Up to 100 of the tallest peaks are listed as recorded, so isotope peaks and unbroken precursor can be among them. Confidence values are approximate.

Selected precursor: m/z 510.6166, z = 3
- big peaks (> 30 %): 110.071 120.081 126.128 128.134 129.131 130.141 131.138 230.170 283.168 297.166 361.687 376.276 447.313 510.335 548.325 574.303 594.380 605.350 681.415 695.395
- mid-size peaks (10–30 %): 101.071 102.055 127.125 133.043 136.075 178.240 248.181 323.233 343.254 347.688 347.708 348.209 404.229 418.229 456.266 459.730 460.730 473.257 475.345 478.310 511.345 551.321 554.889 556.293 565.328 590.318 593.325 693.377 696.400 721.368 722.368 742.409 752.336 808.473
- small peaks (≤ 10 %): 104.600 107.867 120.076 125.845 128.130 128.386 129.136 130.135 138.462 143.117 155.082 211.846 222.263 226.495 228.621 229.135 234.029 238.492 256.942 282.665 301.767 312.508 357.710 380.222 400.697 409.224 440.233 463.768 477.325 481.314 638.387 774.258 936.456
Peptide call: [+229.1629]-AGDTFQSFAK[+229.1629] (prob. 0.99)
Molecular formula: C64[13C]8H110N14[15N]2O20; Error: -0.8 ppm; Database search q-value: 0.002; Taxon: Felis catus; Observed mass: 1528.828 Da; Order not shown by the fragments: A1-D3
Identified fragments: 376.276 = y1+, 447.313 = y2+, 594.380 = y3+, 681.415 = y4+, 473.257 = b3+, 574.303 = b4+, 721.368 = b5+, 936.456 = b7+, 556.293 = b4-H2O+, 693.377 = a5+, 101.071 = imm Q, 120.081 = imm F, 230.170 = cleaved tag, 126.128 = tag reporter, 127.125 = tag reporter, 128.130 = tag reporter, 128.134 = tag reporter, 129.131 = tag reporter, 129.136 = tag reporter, 130.135 = tag reporter, 130.141 = tag reporter, 131.138 = tag reporter

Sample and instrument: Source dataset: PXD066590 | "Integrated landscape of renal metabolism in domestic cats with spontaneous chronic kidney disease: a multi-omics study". The specimen is from Felis catus. Sample conditions: material: kidney medulla. The protein sample was treated with trypsin for digestion. Instrument used: Orbitrap Fusion Lumos.